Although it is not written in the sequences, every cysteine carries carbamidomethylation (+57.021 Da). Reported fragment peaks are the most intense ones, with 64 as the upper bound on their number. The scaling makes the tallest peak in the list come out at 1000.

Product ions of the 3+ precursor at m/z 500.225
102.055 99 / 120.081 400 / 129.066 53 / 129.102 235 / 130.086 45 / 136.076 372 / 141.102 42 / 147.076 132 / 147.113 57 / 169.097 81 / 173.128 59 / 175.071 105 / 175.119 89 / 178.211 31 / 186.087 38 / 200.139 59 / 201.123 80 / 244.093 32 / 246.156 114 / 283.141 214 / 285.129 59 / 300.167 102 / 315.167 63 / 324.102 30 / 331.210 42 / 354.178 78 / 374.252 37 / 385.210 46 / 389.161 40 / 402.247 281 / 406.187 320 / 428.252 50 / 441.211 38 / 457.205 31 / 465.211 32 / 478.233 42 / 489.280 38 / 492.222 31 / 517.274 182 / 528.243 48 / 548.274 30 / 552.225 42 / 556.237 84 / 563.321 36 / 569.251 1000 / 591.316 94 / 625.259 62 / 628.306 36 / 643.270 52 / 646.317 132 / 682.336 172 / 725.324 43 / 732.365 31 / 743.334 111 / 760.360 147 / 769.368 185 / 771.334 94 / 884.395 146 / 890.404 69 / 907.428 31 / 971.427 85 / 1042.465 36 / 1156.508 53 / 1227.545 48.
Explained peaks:
569.25 → y4
136.08 → imm(Y)
406.19 → y3
283.14 → PAN internal
769.37 → y6
682.34 → y5
884.40 → y7
147.08 → a2
246.16 → y2
175.07 → b2
175.12 → y1
971.43 → y8
556.24 → PANASD internal
169.10 → PA internal
201.12 → SL internal
354.18 → PANA internal
285.13 → y4(2+)
173.13 → SL-CO internal
1156.51 → y10
528.24 → b6
1227.55 → y11
552.23 → y4-NH3
141.10 → PA-CO internal
389.16 → y3-NH3
441.21 → PANAS internal
186.09 → AN internal
1042.47 → y9
457.21 → b5
324.10 → YC internal
Peptide call: SSPANASDSLYCAR 0.99
Modifications: only the fixed ones
Precursor neutral mass: 1497.653 Da

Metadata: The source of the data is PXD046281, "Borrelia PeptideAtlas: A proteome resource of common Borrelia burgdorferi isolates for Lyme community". Sample species: Borreliella burgdorferi. The sample: run type: fraction series; strain: B31-5A4; extract: total proteome, high pH reversed-phase fractionation; fraction: fraction 11.